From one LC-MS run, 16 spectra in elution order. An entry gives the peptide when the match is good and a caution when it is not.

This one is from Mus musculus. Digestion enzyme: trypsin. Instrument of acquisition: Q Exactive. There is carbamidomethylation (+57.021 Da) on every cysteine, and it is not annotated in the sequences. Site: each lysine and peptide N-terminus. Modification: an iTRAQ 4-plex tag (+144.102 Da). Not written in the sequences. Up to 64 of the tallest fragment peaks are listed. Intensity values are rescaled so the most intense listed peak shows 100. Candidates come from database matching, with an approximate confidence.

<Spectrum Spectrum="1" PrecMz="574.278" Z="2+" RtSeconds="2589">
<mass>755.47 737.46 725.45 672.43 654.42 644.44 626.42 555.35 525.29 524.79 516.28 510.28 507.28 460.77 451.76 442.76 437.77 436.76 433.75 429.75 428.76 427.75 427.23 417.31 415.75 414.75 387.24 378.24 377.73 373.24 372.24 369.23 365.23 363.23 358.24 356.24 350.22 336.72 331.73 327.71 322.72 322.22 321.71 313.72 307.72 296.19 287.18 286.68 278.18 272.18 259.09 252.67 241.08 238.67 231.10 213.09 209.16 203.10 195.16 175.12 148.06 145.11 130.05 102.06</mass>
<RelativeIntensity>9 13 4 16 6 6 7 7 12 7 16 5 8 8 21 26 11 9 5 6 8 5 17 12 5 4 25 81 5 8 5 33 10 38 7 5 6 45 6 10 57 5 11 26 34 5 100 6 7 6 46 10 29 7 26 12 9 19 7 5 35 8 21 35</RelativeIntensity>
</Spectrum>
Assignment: KSS(ph)VTEE - 95%
Order not shown by the fragments: S2-E6
Annotation:
ion	m/z
immonium E	102.06
y(1)-H2O	130.05
cleaved tag	145.11
y(1)	148.06
y(2)-H2O	259.09
b(4)-H3PO4(2+)	336.72
b(5)-H3PO4(2+)	387.24
b(1)	417.31
b(5)-H2O(2+)	427.23
b(6)-H3PO4(2+)	451.76
prec-H3PO4(2+)	525.29
b(4)-H3PO4	672.43

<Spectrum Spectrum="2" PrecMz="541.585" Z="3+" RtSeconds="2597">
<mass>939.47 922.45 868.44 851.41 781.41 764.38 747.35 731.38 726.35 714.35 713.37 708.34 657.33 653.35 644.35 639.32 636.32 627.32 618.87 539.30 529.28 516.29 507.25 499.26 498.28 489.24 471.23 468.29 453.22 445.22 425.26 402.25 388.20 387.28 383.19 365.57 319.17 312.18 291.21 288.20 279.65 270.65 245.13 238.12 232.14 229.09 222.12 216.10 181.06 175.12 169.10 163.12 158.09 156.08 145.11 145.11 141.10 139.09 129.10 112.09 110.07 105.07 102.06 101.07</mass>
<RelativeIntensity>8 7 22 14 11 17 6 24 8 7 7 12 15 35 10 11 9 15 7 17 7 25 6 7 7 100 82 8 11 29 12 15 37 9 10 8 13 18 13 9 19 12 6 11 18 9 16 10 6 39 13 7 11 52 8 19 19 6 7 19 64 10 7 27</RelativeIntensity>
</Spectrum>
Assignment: SSS(ph)TPASQNNLRH - 75%; alternatively SSST(ph)PASQNNLRH - 25%
Annotation (best match):
ion	m/z
immonium Q	101.07
immonium H	110.07
immonium R-NH3	112.09
internal-PA-CO	141.10
cleaved tag	145.11
y(1)	156.08
internal-PA	169.10
internal-SQ	216.10
internal-NN	229.09
b(1)	232.14
y(2)	312.18
b(2)	319.17
b(3)-H3PO4	388.20
y(3)	425.26
b(4)-H3PO4	489.24
internal-NNLR	498.28
y(4)	539.30
y(5)-NH3	636.32
y(5)	653.35
b(6)-H3PO4	657.33
y(6)-NH3	764.38
y(6)	781.41
y(7)-NH3	851.41
y(7)	868.44
y(8)-NH3	922.45
y(8)	939.47

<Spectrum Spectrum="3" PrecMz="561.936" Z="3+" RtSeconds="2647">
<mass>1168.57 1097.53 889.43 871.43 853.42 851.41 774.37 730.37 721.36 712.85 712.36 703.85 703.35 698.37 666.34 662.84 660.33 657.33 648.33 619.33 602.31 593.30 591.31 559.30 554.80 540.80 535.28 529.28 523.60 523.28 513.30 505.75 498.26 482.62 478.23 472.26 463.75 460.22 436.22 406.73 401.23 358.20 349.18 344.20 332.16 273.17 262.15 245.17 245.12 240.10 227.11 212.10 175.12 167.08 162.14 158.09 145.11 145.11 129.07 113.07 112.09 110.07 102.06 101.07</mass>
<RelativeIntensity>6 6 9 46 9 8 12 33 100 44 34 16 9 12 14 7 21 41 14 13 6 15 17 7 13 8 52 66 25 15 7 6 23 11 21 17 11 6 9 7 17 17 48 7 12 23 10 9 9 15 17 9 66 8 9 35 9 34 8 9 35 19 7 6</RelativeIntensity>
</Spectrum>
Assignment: QQASRPNS(ph)LESSR - 99%
Order not shown by the fragments: none
Annotation:
ion	m/z
immonium Q	101.07
immonium E	102.06
immonium R-NH3	112.09
cleaved tag	145.11
y(1)-NH3	158.09
y(1)	175.12
internal-PN	212.10
y(2)-NH3	245.12
a(1)	245.17
y(2)	262.15
b(1)	273.17
y(3)-NH3	332.16
y(3)	349.18
b(5)(2+)	358.20
b(2)	401.23
b(6)(2+)	406.73
y(8)-H3PO4(2+)	436.22
y(4)-H2O	460.22
b(7)(2+)	463.75
b(3)	472.26
y(4)	478.23
b(8)-H3PO4(2+)	498.26
prec-H3PO4(3+)	529.28
b(9)-H3PO4(2+)	554.80
b(4)	559.30
y(5)	591.31
y(11)-H3PO4(2+)	593.30
b(10)-H3PO4(2+)	619.33
y(12)-H3PO4(2+)	657.33
y(6)-H3PO4	660.33
b(11)-H3PO4(2+)	662.84
b(5)-NH3	698.37
y(7)-H3PO4	774.37
y(8)-H3PO4	871.43

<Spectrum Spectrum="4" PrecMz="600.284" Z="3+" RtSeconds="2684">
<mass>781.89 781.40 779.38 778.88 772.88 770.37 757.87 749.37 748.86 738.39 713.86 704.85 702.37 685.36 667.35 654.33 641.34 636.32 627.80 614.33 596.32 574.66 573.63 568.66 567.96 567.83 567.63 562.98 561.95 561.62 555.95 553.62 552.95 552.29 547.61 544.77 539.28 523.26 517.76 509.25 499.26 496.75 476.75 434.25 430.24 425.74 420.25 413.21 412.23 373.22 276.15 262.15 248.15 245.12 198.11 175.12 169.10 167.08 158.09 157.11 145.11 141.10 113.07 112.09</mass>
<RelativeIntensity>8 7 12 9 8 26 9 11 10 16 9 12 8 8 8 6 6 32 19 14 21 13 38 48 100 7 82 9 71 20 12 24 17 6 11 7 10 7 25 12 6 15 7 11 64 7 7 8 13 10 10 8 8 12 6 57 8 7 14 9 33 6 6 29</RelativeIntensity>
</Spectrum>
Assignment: MTSERERAPS(ph)PASR - 98%
Order not shown by the fragments: T2-R5, E6-R7, A8-S10, P11-A12
Annotation:
ion	m/z
immonium R-NH3	112.09
cleaved tag	145.11
y(1)-H2O	157.11
y(1)-NH3	158.09
y(1)	175.12
y(2)-NH3	245.12
a(1)	248.15
y(2)	262.15
b(1)	276.15
y(4)-H2O	412.23
y(4)-NH3	413.21
y(4)	430.24
y(9)-H3PO4(2+)	476.75
y(5)-H3PO4	499.26
b(7)-NH3(2+)	509.25
b(7)(2+)	517.76
b(8)-NH3(2+)	544.77
prec-H3PO4(3+)	567.63
prec-H3PO4(3+)+i	567.96
y(6)-H3PO4	596.32
b(10)-H3PO4(2+)	636.32
y(7)-H3PO4	667.35
b(5)	749.37

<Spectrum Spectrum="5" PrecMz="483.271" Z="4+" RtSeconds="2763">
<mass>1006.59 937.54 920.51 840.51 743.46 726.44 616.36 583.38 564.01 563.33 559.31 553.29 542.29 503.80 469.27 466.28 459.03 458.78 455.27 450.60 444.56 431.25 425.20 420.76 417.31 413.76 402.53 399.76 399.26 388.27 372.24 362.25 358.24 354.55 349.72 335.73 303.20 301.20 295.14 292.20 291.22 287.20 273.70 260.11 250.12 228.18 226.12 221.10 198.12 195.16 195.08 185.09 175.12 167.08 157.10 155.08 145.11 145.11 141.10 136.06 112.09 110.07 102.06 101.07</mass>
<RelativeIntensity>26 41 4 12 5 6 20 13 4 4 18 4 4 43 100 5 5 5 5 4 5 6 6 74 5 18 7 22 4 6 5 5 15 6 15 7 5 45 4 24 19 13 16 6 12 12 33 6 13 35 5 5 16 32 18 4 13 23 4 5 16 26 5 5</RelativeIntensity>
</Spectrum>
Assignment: KPSPQPS(ph)PPRQAK - 99%
Order not shown by the fragments: P2-S3, P6-S7, P9-Q11
Annotation:
ion	m/z
immonium Q	101.07
immonium R-NH3	112.09
cleaved tag	145.11
y(1)	291.22
b(3)-H2O(2+)	292.20
b(3)(2+)	301.20
b(4)(2+)	349.72
y(2)	362.25
y(5)(2+)	372.24
b(5)(2+)	413.76
b(1)	417.31
y(6)(2+)	420.76
y(7)-H3PO4(2+)	455.27
prec-H3PO4(4+)	458.78
prec-H3PO4(4+)+i	459.03
y(8)-H3PO4(2+)	503.80
b(3)-H2O	583.38
y(10)-H3PO4(2+)	616.36
y(5)-NH3	726.44
y(5)	743.46
y(6)	840.51
y(8)-H3PO4	1006.59

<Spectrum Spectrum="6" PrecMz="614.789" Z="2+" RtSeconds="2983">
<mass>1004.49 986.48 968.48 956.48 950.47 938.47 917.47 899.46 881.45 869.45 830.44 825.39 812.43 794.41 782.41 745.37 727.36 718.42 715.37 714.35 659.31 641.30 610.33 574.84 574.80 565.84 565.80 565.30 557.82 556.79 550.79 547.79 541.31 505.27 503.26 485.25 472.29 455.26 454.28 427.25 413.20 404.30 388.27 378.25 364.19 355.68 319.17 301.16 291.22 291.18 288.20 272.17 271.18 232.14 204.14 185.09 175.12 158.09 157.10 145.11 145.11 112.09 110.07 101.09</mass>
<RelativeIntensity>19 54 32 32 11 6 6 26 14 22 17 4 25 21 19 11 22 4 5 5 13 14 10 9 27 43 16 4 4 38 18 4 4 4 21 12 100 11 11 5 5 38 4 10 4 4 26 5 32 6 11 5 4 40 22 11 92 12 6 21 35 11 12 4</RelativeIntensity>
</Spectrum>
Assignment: SSPSSS(ph)PSLR - 90%; alternatively SSPSS(ph)SPSLR - 5%
Order not shown by the fragments: P3-S4, S5-S6, P7-S8
Annotation (best match):
ion	m/z
immonium R-NH3	112.09
cleaved tag	145.11
internal-SP-CO	157.10
y(1)-NH3	158.09
y(1)	175.12
internal-SP	185.09
a(1)	204.14
b(1)	232.14
y(2)-NH3	271.18
y(2)	288.20
a(2)	291.18
b(2)-H2O	301.16
b(2)	319.17
y(4)-H2O	454.28
y(4)-NH3	455.26
y(4)	472.29
b(4)-H2O	485.25
b(4)	503.26
y(5)-H3PO4	541.31
prec-H3PO4(2+)	565.80
b(6)-H3PO4	659.31
y(7)-H3PO4	715.37
y(8)-H3PO4	812.43
y(9)-H3PO4	899.46
b(9)-H3PO4	956.48

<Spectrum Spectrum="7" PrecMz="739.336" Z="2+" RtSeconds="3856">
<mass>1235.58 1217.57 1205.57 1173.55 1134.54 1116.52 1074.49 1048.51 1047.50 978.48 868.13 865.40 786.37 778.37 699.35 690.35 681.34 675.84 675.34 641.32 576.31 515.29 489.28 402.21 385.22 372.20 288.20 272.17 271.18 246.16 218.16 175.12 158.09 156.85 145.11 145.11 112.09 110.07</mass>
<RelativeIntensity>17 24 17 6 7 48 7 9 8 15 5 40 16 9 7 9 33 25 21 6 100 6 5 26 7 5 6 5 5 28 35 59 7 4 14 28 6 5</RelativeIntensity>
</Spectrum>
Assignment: TSS(ph)LSSDSSNLR - 95%
Order not shown by the fragments: S2-S3, S6-D7, S9-N10
Annotation:
ion	m/z
immonium R-NH3	112.09
cleaved tag	145.11
y(1)-NH3	158.09
y(1)	175.12
a(1)	218.16
b(1)	246.16
y(2)-NH3	271.18
y(2)	288.20
y(3)-NH3	385.22
b(3)-H3PO4	402.21
y(4)	489.28
b(4)-H3PO4	515.29
y(5)	576.31
prec-H3PO4(2+)	690.35
y(7)	778.37
y(8)	865.40
y(9)	978.48
y(10)-H3PO4	1047.50
y(10)-H3PO4+i	1048.51
y(11)-H3PO4	1134.54
b(11)-H3PO4	1205.57

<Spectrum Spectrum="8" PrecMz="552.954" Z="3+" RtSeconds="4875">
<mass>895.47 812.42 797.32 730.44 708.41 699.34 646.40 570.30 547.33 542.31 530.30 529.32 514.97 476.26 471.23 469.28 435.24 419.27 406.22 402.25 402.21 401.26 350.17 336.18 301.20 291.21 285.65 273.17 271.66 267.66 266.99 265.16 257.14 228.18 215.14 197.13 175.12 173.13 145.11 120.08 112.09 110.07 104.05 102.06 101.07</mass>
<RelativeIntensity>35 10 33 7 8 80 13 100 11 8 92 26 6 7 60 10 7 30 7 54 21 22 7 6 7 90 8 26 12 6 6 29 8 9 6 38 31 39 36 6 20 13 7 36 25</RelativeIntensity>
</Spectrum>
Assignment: QES(ph)VELTVQQK - 99%
Order not shown by the fragments: S3-E5, L6-T7
Annotation:
ion	m/z
immonium Q	101.07
immonium E	102.06
cleaved tag	145.11
internal-LT-H2O	197.13
internal-LT	215.14
b(1)	273.17
y(1)	291.21
y(2)-H2O	401.26
b(2)	402.21
y(2)-NH3	402.25
y(2)	419.27
b(3)-H3PO4	471.23
y(3)-H2O	529.32
y(3)-NH3	530.30
y(3)	547.33
b(4)-H3PO4	570.30
y(4)	646.40
b(5)-H3PO4	699.34
b(5)	797.32
b(6)-H3PO4	812.42

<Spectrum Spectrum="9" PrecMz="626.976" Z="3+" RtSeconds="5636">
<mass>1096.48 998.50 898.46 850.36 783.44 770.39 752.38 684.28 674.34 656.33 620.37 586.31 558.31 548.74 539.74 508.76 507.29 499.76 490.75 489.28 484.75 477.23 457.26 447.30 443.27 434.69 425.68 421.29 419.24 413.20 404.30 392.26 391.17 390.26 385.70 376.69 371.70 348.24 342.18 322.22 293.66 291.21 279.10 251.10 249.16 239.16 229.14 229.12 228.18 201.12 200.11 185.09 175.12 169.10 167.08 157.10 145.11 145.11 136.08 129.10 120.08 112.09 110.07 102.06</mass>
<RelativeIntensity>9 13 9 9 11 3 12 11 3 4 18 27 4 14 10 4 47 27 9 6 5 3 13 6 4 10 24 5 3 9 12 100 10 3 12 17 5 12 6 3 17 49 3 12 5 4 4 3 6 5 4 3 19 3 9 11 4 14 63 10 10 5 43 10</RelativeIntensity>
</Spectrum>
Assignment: RSS(ph)EPSIDYLDTK - 65%; alternatively RS(ph)SEPSIDYLDTK - 30%
Annotation (best match):
ion	m/z
immonium E	102.06
immonium R-NH3	112.09
immonium Y	136.08
cleaved tag	145.11
internal-PS-CO	157.10
internal-PS-H2O	167.08
internal-PS	185.09
internal-SI	201.12
internal-ID	229.12
b(3)-H3PO4(2+)	229.14
internal-DY-CO	251.10
internal-DY	279.10
y(1)	291.21
b(4)-H3PO4(2+)	293.66
b(5)-H3PO4(2+)	342.18
b(6)-H3PO4(2+)	385.70
b(5)(2+)	391.17
y(2)	392.26
internal-PSID	413.20
b(6)-H2O(2+)	425.68
b(6)(2+)	434.69
b(3)-H3PO4	457.26
y(3)-H2O	489.28
b(8)-H3PO4(2+)	499.76
y(3)	507.29
b(8)-H2O(2+)	539.74
b(8)(2+)	548.74
b(4)-H3PO4	586.31
y(4)	620.37
b(4)	684.28
b(6)-H3PO4	770.39
y(5)	783.44
b(6)-H2O	850.36
y(6)	898.46
b(8)-H3PO4	998.50
b(8)	1096.48

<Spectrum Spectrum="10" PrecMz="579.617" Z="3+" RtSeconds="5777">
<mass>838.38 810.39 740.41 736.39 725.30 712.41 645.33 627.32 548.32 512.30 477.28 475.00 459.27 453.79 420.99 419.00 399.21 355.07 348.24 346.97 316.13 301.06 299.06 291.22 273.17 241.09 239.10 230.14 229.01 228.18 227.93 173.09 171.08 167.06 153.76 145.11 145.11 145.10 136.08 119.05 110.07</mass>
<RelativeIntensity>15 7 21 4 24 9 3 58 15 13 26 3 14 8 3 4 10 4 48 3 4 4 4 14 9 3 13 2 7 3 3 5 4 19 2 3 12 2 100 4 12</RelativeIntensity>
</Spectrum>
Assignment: QGS(ph)LDIYSTAEGK - 99%
Order not shown by the fragments: G2-D5, S8-T9
Annotation:
ion	m/z
immonium Y	136.08
internal-TA-CO	145.10
cleaved tag	145.11
internal-TA	173.09
y(3)-H2O(2+)	230.14
b(1)	273.17
y(1)	291.22
y(2)	348.24
b(3)-H3PO4	399.21
y(3)-H2O	459.27
y(3)	477.28
b(4)-H3PO4	512.30
y(4)	548.32
b(5)-H3PO4	627.32
b(5)	725.30
y(6)	736.39
b(6)-H3PO4	740.41
a(6)	810.39
b(6)	838.38

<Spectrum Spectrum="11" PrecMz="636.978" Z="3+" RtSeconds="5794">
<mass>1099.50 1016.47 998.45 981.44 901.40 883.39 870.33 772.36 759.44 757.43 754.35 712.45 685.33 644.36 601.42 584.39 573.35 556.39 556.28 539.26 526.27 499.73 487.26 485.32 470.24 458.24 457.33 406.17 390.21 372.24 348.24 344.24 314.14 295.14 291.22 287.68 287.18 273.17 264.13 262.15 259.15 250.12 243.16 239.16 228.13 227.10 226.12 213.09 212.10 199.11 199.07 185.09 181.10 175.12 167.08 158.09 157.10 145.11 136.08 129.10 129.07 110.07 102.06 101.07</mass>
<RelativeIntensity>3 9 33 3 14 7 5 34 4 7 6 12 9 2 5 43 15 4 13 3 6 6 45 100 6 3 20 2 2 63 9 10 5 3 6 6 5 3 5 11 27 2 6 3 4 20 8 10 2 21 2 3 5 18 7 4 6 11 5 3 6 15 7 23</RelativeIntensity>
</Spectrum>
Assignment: NILVQTPESES(ph)PQSR - 99%
Order not shown by the fragments: T6-E8, S9-S11
Annotation:
ion	m/z
immonium Q	101.07
immonium E	102.06
cleaved tag	145.11
y(1)-NH3	158.09
y(1)	175.12
internal-TP-H2O	181.10
internal-TP	199.11
internal-PQ	226.12
internal-PE	227.10
internal-VQ	228.13
b(1)	259.15
y(2)	262.15
internal-PES	314.14
a(2)	344.24
b(2)	372.24
y(3)	390.21
a(3)	457.33
y(4)-NH3	470.24
b(3)	485.32
y(4)	487.26
y(9)-H3PO4(2+)	499.73
y(5)-H3PO4	556.28
a(4)	556.39
b(4)	584.39
y(6)-H3PO4	685.33
b(5)	712.45
y(7)-H3PO4	772.36
y(7)	870.33
y(8)-H3PO4	901.40
y(9)-H3PO4	998.45
y(10)-H3PO4	1099.50

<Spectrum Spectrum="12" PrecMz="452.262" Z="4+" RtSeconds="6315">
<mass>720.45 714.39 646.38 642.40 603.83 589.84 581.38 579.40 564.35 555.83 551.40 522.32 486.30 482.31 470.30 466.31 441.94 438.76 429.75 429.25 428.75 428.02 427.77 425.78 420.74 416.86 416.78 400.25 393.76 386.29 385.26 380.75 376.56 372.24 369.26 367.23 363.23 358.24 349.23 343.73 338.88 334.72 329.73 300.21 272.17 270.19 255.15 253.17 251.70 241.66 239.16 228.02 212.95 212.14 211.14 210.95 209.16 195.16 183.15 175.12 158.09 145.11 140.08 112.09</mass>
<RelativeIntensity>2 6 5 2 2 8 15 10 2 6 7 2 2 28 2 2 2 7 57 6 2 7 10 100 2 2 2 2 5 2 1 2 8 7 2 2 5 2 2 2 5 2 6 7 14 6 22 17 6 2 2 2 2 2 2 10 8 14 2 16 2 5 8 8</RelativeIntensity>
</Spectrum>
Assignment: KLS(ph)SGDLRVPIPR - 85%; alternatively KLSS(ph)GDLRVPIPR - 15%
Order not shown by the fragments: L2-D6, L7-R8
Annotation (best match):
ion	m/z
immonium R-NH3	112.09
cleaved tag	145.11
y(1)-NH3	158.09
y(1)	175.12
internal-PI-CO	183.15
b(1)(2+)	209.16
internal-PI	211.14
y(4)(2+)	241.66
y(2)-NH3	255.15
internal-LR	270.19
y(2)	272.17
b(3)-H3PO4(2+)	300.21
b(4)-H3PO4(2+)	343.73
internal-LRV	369.26
b(5)-H3PO4(2+)	372.24
y(3)	385.26
y(7)(2+)	425.78
prec-H3PO4(4+)	427.77
prec-H3PO4(4+)+i	428.02
b(6)-H3PO4(2+)	429.75
internal-LRVP	466.31
y(4)	482.31
b(7)-H3PO4(2+)	486.30
y(5)-NH3	564.35
y(5)	581.38
y(11)-H3PO4(2+)	589.84
y(12)-H3PO4(2+)	646.38
y(6)-NH3	720.45

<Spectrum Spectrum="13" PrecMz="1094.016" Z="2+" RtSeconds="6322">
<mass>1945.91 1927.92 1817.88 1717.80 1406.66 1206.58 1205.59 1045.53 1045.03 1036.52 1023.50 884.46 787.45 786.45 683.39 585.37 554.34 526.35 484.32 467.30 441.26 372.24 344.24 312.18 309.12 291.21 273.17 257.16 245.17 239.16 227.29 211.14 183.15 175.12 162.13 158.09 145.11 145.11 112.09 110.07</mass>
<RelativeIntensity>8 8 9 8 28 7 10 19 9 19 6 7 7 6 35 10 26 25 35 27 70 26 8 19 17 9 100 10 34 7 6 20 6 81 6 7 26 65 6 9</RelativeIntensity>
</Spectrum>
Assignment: QVS(ph)LESNSSMNSNTPLVR - 99%
Order not shown by the fragments: S3-E5, S6-N7, S8-N11, S12-N13, P15-V17
Annotation:
ion	m/z
immonium R-NH3	112.09
cleaved tag	145.11
y(1)-NH3	158.09
y(1)	175.12
internal-PL-CO	183.15
internal-PL	211.14
a(1)	245.17
y(2)-NH3	257.16
b(1)	273.17
a(2)	344.24
b(2)	372.24
b(3)-H3PO4	441.26
y(4)-NH3	467.30
y(4)	484.32
b(4)-H3PO4	554.34
y(5)	585.37
b(5)-H3PO4	683.39
y(7)	786.45
b(7)-H3PO4	884.46
prec-H3PO4(2+)	1045.03
prec-H3PO4(2+)+i	1045.53
y(11)	1205.59
y(13)	1406.66
y(16)-H3PO4	1717.80

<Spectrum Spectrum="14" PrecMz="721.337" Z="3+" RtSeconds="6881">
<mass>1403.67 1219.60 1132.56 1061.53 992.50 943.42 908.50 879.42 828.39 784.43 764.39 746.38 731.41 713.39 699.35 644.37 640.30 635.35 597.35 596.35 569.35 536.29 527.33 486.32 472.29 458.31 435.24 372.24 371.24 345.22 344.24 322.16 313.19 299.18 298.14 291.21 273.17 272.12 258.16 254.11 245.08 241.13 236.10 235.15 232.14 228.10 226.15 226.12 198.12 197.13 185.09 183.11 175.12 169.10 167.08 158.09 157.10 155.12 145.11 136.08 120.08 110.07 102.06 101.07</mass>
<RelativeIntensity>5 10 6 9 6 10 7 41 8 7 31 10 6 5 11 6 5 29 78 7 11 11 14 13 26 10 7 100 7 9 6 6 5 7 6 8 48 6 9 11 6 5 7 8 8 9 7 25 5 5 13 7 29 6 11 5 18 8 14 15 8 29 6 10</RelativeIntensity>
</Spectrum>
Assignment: QVPQPSS(ph)ASLDEYTLM(ox)R - 50%; alternatively QVPQPSSAS(ph)LDEYTLM(ox)R - 30%; alternatively QVPQPS(ph)SASLDEYTLM(ox)R - 20%
Annotation (best match):
ion	m/z
immonium Q	101.07
immonium E	102.06
immonium Y	136.08
cleaved tag	145.11
internal-PS-CO	157.10
y(1)-NH3	158.09
internal-PS-H2O	167.08
y(1)	175.12
internal-PS	185.09
internal-VP	197.13
internal-PQ-CO	198.12
internal-PQ	226.12
internal-DE	245.08
y(2)-CH4SO	258.16
b(1)	273.17
y(2)	322.16
a(2)	344.24
y(3)-CH4SO	371.24
b(2)	372.24
y(3)	435.24
y(4)-CH4SO	472.29
y(4)	536.29
a(4)	569.35
b(4)	597.35
y(5)-CH4SO	635.35
y(5)	699.35
y(6)-CH4SO	764.39
y(6)	828.39
y(7)-CH4SO	879.42
y(7)	943.42
y(8)-CH4SO	992.50

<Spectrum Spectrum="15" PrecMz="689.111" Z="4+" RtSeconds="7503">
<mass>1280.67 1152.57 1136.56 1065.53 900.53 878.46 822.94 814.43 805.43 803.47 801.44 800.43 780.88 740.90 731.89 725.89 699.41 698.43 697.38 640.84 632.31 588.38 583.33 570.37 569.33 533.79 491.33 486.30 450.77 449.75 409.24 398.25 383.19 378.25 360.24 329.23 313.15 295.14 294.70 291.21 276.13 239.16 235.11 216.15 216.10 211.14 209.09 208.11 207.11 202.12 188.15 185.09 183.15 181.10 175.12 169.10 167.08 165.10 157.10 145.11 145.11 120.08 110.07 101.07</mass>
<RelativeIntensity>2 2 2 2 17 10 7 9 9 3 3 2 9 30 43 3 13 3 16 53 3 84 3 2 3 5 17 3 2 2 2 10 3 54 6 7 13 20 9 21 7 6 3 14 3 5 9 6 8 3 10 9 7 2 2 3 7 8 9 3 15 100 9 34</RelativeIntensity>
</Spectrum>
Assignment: AIS(ph)SEGARPAVDLSFQPSQPLSK - 80%; alternatively AISS(ph)EGARPAVDLSFQPSQPLSK - 15%
Annotation (best match):
ion	m/z
immonium Q	101.07
immonium F	120.08
cleaved tag	145.11
internal-PS-CO	157.10
internal-PS-H2O	167.08
internal-PA	169.10
internal-PL-CO	183.15
internal-PS	185.09
a(1)	188.15
internal-SF-CO	207.11
internal-PL	211.14
internal-SQ	216.10
b(1)	216.15
internal-SF	235.11
internal-FQ	276.13
y(1)	291.21
y(4)(2+)	294.70
internal-QPS-H2O	295.14
internal-QPS	313.15
b(2)	329.23
y(2)-H2O	360.24
y(2)	378.25
internal-PAVD	383.19
b(3)-H3PO4	398.25
b(8)-H3PO4(2+)	449.75
y(7)(2+)	450.77
y(3)	491.33
b(10)-H3PO4(2+)	533.79
y(4)-H2O	570.37
b(11)-H3PO4(2+)	583.33
y(4)	588.38
b(11)(2+)	632.31
b(12)-H3PO4(2+)	640.84
b(13)-H3PO4(2+)	697.38
y(5)-H2O	698.43
y(5)-NH3	699.41
b(14)-H3PO4(2+)	740.90
b(14)-H2O(2+)	780.88
y(6)	803.47
b(15)-H3PO4(2+)	814.43
b(16)-H3PO4(2+)	878.46
y(7)	900.53
b(12)-H3PO4	1280.67

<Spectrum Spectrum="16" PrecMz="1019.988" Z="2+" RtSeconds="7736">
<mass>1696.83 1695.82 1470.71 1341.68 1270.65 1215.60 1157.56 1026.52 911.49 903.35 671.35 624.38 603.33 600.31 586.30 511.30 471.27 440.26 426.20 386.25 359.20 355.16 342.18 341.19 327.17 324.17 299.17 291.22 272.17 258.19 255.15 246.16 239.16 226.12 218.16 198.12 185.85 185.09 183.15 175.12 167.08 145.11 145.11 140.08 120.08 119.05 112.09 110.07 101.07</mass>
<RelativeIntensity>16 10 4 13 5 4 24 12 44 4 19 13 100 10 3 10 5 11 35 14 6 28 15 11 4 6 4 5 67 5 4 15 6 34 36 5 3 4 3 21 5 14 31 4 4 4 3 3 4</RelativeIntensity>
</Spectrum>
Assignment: TPQEAIMDGTEIAVS(ph)PR - 99%
Order not shown by the fragments: P2-Q3, I6-S15
Annotation:
ion	m/z
immonium Q	101.07
immonium R-NH3	112.09
cleaved tag	145.11
y(1)	175.12
internal-PQ-CO	198.12
a(1)	218.16
internal-PQ	226.12
b(1)	246.16
y(2)-NH3	255.15
y(2)	272.17
y(3)-H3PO4	341.19
internal-PQE	355.16
internal-PQEA	426.20
y(4)-H3PO4	440.26
b(3)	471.27
y(5)-H3PO4	511.30
b(4)	600.31
y(6)-H3PO4	624.38
b(5)	671.35
y(9)-H3PO4	911.49
y(10)-H3PO4	1026.52
y(11)-H3PO4	1157.56
y(12)-H3PO4	1270.65
y(13)-H3PO4	1341.68
y(14)-H3PO4	1470.71
y(16)-H3PO4	1695.82
y(16)-H3PO4+i	1696.83